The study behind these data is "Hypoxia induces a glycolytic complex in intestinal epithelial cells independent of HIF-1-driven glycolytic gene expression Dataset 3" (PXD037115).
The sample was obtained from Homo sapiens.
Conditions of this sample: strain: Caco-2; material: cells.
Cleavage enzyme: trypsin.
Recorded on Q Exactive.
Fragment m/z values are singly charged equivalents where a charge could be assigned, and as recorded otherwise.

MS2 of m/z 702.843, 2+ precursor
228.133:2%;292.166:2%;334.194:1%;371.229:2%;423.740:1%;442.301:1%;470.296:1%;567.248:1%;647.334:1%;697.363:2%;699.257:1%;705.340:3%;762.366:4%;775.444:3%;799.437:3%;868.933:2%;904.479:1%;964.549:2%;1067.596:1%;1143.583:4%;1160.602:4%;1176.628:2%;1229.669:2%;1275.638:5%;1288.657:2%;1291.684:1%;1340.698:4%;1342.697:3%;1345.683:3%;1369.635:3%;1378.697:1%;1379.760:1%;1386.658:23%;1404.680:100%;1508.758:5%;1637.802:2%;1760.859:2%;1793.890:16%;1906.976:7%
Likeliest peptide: EDQQESLNKWK
Reliability: 85%
Elemental formula: C60H93N17O22; Backbone bonds with an ion: 4 of 10; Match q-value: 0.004; Protein: Lupus La protein (SSB, P05455); Position in protein: 320-330; Specificity: one end was not made by the enzyme
Fragment ions:
| m/z | ion |
|---|---|
| 699.257 | b6-H2O |
| 775.444 | y6 |
| 904.479 | y7 |
| 1143.583 | y9-NH3 |
| 1160.602 | y9 |
| 1275.638 | y10 |
| 1404.680 | precursor |